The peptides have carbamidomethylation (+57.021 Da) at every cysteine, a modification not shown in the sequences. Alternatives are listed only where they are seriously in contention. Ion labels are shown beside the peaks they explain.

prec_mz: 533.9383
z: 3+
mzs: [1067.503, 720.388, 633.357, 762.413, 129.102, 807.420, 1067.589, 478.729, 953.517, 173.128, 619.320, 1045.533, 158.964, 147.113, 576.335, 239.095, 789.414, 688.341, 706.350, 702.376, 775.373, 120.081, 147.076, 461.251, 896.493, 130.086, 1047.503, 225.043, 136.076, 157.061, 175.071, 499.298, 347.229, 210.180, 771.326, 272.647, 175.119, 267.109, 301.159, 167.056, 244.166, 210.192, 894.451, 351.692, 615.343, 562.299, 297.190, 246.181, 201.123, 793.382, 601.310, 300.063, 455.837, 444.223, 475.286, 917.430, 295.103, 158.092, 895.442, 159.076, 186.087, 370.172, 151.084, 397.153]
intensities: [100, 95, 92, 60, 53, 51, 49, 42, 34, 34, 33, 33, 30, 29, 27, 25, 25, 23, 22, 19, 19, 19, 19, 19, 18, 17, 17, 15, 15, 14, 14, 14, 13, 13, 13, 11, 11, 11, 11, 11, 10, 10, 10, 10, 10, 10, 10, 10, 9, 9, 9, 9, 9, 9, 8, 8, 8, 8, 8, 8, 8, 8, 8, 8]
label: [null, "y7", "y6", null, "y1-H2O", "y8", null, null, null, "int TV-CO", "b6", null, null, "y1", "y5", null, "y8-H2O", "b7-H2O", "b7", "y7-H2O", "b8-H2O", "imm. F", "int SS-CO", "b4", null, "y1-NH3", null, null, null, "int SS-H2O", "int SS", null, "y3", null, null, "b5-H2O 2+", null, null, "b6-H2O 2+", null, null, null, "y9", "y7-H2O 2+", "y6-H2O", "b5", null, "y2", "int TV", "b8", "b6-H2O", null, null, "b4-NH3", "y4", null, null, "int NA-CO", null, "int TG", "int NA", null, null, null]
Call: KNAFTGSSSSGTQTVK (near certain, 99%)
Chemical formula: C66H110N20O26; Matched intensity: 56%; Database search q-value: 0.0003; Protein's organism: Nitrososphaera viennensis; Neutral mass: 1598.793 Da; Order taken from the database: K1-F4

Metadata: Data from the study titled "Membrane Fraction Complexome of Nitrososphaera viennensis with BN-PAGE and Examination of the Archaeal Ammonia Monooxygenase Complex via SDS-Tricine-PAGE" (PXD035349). Species sampled: Nitrososphaera viennensis EN76. Experimental condition: strain: EN76; material: membrane fraction; medium: freshwater medium with ammonium chloride and pyruvate; setting: continuous bioreactor culture; extract: n-dodecyl-beta-D-maltoside solubilised membrane proteins, gel bands. The digestion used trypsin. The instrument was Q Exactive HF. Processing: isotope clusters collapsed and converted to charge 1; other peaks left as measured.